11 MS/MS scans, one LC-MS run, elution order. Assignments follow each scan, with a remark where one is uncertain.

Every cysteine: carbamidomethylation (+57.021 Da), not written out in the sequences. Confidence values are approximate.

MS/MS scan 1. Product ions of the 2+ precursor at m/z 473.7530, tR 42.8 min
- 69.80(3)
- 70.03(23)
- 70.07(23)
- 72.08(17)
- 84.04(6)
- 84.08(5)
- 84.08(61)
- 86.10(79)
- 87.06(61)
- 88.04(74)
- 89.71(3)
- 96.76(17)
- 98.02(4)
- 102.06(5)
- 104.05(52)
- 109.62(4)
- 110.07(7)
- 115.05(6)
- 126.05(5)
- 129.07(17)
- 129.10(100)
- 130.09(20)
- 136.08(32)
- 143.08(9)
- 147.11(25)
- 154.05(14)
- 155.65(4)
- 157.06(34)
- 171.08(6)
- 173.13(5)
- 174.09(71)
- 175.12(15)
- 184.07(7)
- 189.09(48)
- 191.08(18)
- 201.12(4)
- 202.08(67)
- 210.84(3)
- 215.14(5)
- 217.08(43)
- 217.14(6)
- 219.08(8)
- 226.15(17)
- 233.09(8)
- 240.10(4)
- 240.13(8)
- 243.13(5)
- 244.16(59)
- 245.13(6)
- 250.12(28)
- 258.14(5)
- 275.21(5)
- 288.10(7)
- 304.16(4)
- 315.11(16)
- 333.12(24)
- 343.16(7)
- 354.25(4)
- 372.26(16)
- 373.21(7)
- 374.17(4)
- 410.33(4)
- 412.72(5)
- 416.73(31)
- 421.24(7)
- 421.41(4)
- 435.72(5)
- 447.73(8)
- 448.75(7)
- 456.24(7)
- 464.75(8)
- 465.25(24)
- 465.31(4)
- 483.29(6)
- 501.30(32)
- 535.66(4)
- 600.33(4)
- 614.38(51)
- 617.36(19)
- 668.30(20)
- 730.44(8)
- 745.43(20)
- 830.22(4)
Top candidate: NSMLEKPK (confidence 0.99)
Calculated monoisotopic mass: 945.4954 Da
Bond coverage: 7 of 7
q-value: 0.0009
Protein match: Angiotensin-converting enzyme (TRIADDRAFT_37492, B3RUA8)
Precursor neutral mass: 945.491 Da
Fragment ions: 147.11: y1, 244.16: y2, 372.26: y3, 501.30: y4, 614.38: y5, 745.43: y6, 373.21: y6^2+, 416.73: y7^2+, 202.08: b2, 333.12: b3, 129.10: y1-H2O, 130.09: y1-NH3, 226.15: y2-H2O, 354.25: y3-H2O, 483.29: y4-H2O, 184.07: b2-H2O, 315.11: b3-H2O, 87.06: a1, 174.09: a2, 464.75: p-H2O^2+, 191.08: int SM-CO, 215.14: int LE-CO, 217.14: int ML-CO, 219.08: int SM, 240.13: int EK-H2O, 243.13: int LE, 245.13: int ML, 258.14: int EK, 374.17: int MLE, 70.07: Imm-P, 84.04: Imm-E-H2O, 84.08: Imm-K-NH3, 86.10: Imm-L/I, 102.06: Imm-E, 104.05: Imm-M

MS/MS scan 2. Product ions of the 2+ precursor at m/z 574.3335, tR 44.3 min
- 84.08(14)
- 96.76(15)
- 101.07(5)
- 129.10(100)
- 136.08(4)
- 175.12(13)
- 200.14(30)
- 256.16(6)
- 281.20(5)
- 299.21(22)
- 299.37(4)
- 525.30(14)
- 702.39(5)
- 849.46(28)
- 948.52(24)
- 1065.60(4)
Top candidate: AKVFENVGKR (confidence 0.90)
Calculated monoisotopic mass: 1146.6509 Da
Bond coverage: 4 of 9
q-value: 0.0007
Protein match: Catalase (TRIADDRAFT_63434, B3SC13)
Precursor neutral mass: 1146.652 Da
Fragment ions: 175.12: y1, 702.39: y6, 849.46: y7, 948.52: y8, 200.14: b2, 299.21: b3, 281.20: b3-H2O, 84.08: Imm-K-NH3

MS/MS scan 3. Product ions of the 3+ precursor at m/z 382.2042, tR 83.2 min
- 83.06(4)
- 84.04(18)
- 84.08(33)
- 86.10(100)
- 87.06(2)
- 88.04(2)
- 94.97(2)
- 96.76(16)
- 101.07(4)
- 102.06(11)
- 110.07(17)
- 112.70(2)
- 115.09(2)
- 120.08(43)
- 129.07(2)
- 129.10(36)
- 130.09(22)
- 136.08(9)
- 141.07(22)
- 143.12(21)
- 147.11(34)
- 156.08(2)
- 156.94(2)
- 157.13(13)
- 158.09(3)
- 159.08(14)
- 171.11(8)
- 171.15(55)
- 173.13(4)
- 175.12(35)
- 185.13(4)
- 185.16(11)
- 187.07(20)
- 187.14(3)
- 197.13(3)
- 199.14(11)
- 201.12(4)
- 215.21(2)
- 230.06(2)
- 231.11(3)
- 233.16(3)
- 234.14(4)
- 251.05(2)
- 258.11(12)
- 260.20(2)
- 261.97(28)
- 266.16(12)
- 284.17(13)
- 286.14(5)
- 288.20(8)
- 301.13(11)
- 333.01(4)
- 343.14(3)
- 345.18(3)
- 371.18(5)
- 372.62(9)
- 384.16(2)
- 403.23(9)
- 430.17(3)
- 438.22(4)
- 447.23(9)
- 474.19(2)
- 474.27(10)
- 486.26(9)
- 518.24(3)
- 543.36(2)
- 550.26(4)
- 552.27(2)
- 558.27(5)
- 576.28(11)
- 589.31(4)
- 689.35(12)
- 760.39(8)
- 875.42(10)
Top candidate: VVADALEYHK (confidence 0.99)
Calculated monoisotopic mass: 1143.5924 Da
Bond coverage: 8 of 9
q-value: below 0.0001
Protein match: Uncharacterized protein (TRIADDRAFT_60231, B3S7N2)
Precursor neutral mass: 1143.591 Da
Fragment ions: 147.11: y1, 284.17: y2, 447.23: y3, 576.28: y4, 689.35: y5, 345.18: y5^2+, 760.39: y6, 875.42: y7, 438.22: y7^2+, 199.14: b2, 129.10: y1-H2O, 130.09: y1-NH3, 266.16: y2-H2O, 558.27: y4-H2O, 171.15: a2, 258.11: int ADA, 286.14: int VAD, 430.17: int EYH, 84.04: Imm-E-H2O, 84.08: Imm-K-NH3, 86.10: Imm-L/I, 88.04: Imm-D, 102.06: Imm-E, 110.07: Imm-H, 136.08: Imm-Y

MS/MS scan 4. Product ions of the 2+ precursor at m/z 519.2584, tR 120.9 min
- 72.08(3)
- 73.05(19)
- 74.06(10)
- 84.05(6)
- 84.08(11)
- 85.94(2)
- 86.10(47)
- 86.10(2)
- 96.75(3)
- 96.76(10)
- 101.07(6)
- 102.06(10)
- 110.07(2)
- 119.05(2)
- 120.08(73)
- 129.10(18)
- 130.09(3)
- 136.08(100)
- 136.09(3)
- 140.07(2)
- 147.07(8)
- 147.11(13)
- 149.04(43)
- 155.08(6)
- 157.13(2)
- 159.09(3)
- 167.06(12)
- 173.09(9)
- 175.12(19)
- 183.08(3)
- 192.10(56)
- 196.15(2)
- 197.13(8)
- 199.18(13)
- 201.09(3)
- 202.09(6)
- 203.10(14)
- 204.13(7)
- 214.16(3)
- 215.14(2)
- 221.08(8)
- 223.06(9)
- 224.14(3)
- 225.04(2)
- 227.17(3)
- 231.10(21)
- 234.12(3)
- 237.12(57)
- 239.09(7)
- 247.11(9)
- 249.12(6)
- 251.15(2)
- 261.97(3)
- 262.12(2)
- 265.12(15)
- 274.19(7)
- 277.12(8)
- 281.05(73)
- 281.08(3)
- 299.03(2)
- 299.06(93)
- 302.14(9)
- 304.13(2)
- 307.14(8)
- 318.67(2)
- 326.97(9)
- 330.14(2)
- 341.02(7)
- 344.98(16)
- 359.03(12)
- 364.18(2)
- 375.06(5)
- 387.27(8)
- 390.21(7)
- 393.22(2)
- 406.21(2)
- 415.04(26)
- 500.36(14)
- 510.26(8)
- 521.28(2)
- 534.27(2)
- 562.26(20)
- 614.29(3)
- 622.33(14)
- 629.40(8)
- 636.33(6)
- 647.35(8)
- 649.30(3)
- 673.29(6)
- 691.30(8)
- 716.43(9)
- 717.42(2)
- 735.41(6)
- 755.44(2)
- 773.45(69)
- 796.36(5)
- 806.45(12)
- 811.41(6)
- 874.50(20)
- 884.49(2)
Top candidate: QLFDQVCK (confidence 0.90)
Calculated monoisotopic mass: 1036.5012 Da
Bond coverage: 6 of 7
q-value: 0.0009
Protein match: FERM domain-containing protein (TRIADDRAFT_25177, B3RY21)
Precursor neutral mass: 1036.502 Da
Fragment ions: 147.11: y1, 307.14: y2, 406.21: y3, 534.27: y4, 649.30: y5, 796.36: y6, 129.10: y1-H2O, 130.09: y1-NH3, 224.14: b2-H2O, 614.29: b5-H2O, 101.07: a1, 214.16: a2, 510.26: p-H2O^2+, 72.08: Imm-V, 84.05: Imm-Q-NH3, 84.08: Imm-K-NH3, 86.10: Imm-L/I, 120.08: Imm-F
Probable co-eluting peptide: YTGSEILVR/2 at m/z 519.28, with 175.12: y1, 265.12: b2, 274.19: y2, 387.27: y3, 500.36: y4, 629.40: y5, 716.43: y6, 773.45: y7, 874.50: y8

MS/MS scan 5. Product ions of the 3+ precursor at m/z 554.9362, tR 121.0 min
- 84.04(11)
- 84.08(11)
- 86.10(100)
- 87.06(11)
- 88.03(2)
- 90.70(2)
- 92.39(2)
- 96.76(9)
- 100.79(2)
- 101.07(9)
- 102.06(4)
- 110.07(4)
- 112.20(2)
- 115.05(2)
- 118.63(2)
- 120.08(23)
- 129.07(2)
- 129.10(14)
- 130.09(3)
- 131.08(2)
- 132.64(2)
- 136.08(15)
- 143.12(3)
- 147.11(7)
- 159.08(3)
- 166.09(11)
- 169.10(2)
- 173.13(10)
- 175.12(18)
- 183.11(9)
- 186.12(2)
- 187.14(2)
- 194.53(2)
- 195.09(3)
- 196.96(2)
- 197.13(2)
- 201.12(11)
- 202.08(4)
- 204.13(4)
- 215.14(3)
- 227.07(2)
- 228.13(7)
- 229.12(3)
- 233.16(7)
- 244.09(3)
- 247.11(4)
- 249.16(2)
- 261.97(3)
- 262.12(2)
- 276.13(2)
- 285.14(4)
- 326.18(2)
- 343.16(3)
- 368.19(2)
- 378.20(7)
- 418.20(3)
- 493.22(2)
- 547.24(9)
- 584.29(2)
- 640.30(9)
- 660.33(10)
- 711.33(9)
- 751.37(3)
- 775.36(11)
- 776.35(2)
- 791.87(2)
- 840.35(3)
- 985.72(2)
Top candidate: LNSASTSNLDLENER (confidence 0.90)
Calculated monoisotopic mass: 1661.7857 Da
Bond coverage: 6 of 14
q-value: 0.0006
Protein match: Tropomyosin (TRIADDRAFT_51860, B3RL32)
Precursor neutral mass: 1661.787 Da
Fragment ions: 175.12: y1, 418.20: y3, 547.24: y4, 660.33: y5, 228.13: b2, 775.36: b8, 368.19: b4-H2O, 343.16: int NLD, 84.04: Imm-E-H2O, 86.10: Imm-L/I, 87.06: Imm-N, 102.06: Imm-E

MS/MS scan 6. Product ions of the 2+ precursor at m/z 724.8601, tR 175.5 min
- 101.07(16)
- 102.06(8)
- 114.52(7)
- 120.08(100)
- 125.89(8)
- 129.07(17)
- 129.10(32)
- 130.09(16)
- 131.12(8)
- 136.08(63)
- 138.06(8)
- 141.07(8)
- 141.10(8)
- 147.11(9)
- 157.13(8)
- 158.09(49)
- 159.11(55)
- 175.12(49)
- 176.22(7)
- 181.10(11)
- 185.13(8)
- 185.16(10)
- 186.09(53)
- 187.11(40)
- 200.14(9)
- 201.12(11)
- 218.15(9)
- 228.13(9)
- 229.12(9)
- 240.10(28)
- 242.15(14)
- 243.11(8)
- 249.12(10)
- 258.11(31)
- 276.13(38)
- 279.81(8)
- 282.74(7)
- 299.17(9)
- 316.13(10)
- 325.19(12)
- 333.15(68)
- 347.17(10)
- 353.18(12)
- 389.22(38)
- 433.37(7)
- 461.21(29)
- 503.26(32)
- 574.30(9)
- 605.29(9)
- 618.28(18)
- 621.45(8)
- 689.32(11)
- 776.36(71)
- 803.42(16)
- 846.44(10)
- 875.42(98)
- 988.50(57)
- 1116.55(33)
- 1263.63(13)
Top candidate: NAFQIVSADNVDR (confidence 0.99)
Calculated monoisotopic mass: 1447.7056 Da
Bond coverage: 10 of 12
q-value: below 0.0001
Protein match: Cilia- and flagella-associated protein 161 (TRIADDRAFT_54530, B3RSA7)
Precursor neutral mass: 1447.706 Da
Fragment ions: 175.12: y1, 389.22: y3, 503.26: y4, 618.28: y5, 689.32: y6, 776.36: y7, 875.42: y8, 988.50: y9, 1116.55: y10, 1263.63: y11, 186.09: b2, 333.15: b3, 461.21: b4, 574.30: b5, 316.13: b3-NH3, 158.09: a2, 159.11: int VS-CO, 187.11: int VS, 242.15: int QI, 276.13: int FQ, 347.17: int AFQ, 101.07: Imm-Q, 120.08: Imm-F

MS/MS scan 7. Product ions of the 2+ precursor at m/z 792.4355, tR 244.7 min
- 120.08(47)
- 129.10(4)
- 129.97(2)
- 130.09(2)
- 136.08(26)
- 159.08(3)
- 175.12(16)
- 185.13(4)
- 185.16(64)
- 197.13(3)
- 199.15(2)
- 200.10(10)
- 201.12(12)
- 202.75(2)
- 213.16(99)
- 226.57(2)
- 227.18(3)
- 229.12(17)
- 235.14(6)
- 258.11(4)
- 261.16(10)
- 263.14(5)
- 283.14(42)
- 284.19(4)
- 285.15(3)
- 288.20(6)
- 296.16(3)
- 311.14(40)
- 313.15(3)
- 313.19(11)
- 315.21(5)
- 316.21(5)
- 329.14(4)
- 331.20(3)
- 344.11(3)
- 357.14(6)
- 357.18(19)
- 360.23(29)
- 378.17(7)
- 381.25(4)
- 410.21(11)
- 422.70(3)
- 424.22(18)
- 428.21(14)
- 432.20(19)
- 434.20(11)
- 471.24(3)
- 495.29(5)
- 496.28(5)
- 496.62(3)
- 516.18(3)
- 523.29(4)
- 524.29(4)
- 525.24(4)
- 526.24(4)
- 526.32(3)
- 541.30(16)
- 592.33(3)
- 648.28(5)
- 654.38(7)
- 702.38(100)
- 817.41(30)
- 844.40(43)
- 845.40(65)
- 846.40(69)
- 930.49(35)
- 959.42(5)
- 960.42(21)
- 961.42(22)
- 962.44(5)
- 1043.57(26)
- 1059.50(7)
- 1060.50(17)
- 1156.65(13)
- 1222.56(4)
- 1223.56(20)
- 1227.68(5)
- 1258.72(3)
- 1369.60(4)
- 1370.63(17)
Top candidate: VEQALILDPSTELR (confidence 0.99)
Calculated monoisotopic mass: 1582.8566 Da
Bond coverage: 9 of 13
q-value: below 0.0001
Protein match: MSP domain-containing protein (TRIADDRAFT_52486, B3RIQ2)
Precursor neutral mass: 1582.856 Da
Fragment ions: 175.12: y1, 288.20: y2, 702.38: y6, 817.41: y7, 930.49: y8, 1043.57: y9, 1156.65: y10, 1227.68: y11, 229.12: b2, 357.18: b3, 428.21: b4, 541.30: b5, 654.38: b6, 410.21: b4-H2O, 523.29: b5-H2O, 201.12: a2, 311.14: int EQA-H2O, 313.19: int QAL, 329.14: int EQA
Probable co-eluting peptide: VLFYVDPVSEPCR/2 at m/z 790.89, with 213.16: b2, 360.23: b3, 432.20: y3, 648.28: y5, 844.40: y7, 959.42: y8

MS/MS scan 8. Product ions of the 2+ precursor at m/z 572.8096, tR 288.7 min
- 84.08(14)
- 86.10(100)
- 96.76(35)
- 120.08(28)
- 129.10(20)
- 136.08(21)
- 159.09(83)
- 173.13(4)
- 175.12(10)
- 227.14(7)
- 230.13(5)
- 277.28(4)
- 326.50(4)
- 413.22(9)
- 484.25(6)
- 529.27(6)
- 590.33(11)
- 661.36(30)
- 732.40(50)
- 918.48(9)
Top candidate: (ac)-ALWAASQSLR (confidence 0.99)
Calculated monoisotopic mass: 1143.6037 Da
Bond coverage: 5 of 9
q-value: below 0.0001
Precursor neutral mass: 1143.605 Da
Fragment ions: 175.12: y1, 590.33: y5, 661.36: y6, 732.40: y7, 918.48: y8, 227.14: b2, 413.22: b3, 484.25: b4, 86.10: Imm-L/I, 159.09: Imm-W

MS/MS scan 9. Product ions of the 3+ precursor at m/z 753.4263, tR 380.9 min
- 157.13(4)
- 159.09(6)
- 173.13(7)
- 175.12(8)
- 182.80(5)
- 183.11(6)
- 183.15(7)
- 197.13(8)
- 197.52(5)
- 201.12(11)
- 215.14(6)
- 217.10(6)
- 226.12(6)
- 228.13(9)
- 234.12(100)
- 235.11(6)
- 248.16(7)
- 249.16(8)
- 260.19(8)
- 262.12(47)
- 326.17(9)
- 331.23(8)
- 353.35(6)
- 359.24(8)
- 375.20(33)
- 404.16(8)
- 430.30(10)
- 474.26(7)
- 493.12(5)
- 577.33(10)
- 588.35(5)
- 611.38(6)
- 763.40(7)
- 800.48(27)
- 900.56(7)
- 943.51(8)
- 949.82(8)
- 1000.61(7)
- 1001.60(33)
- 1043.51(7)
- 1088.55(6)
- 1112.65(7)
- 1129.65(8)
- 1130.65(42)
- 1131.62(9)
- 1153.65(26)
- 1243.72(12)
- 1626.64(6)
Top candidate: QKNILHTGNVPLDQIIDIAR (confidence 0.90)
Calculated monoisotopic mass: 2257.2543 Da
Bond coverage: 5 of 19
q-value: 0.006
Protein match: Large ribosomal subunit protein uL11 (TRIADDRAFT_63074, B3RKQ0)
Precursor neutral mass: 2257.257 Da
Fragment ions: 175.12: y1, 359.24: y3, 474.26: y4, 943.51: y8, 1153.65: y10, 577.33: y10^2+
Probable co-eluting peptide: NFLETVELQVALK/2 at m/z 752.42, with 260.19: y2, 262.12: b2, 331.23: y3, 375.20: b3, 430.30: y4, 800.48: y7, 1129.65: y10

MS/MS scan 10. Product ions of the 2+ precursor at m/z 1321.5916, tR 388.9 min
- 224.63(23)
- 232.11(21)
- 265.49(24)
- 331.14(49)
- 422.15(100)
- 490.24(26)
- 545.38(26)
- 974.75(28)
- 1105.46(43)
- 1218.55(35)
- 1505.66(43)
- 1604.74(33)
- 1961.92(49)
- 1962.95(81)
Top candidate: FNCVCPFLVDTALAQDWDNSNR (confidence 0.90)
Calculated monoisotopic mass: 2641.1690 Da
Bond coverage: 7 of 21
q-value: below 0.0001
Protein match: 15-hydroxyprostaglandin dehydrogenase [NAD(+)] (TRIADDRAFT_37607, B3RVY5)
Precursor neutral mass: 2641.169 Da
Fragment ions: 490.24: y4, 1105.46: y9, 1218.55: y10, 1505.66: y13, 1604.74: y14, 1961.92: y17, 422.15: b3

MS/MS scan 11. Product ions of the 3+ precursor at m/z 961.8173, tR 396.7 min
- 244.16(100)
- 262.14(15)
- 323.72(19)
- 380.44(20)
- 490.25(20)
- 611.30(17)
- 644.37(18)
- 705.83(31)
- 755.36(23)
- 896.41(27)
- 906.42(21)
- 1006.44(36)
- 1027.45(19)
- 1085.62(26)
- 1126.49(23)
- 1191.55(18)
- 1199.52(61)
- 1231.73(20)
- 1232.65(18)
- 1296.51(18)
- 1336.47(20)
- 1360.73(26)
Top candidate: LDRFEDETPYGTVQFTNIIATLDPK (confidence 0.60)
Precursor neutral mass: 2882.430 Da
Fragment ions: 244.16: y2, 644.37: y6, 1085.62: y10, 1360.73: y12, 1006.44: b8

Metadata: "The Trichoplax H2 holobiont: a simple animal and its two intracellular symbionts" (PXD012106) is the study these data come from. In terms of species, the sample is from Trichoplax sp. H2. Sample details: material: whole animals. Digestion protease: trypsin. MS/MS on Q Exactive, fragmentation by HCD.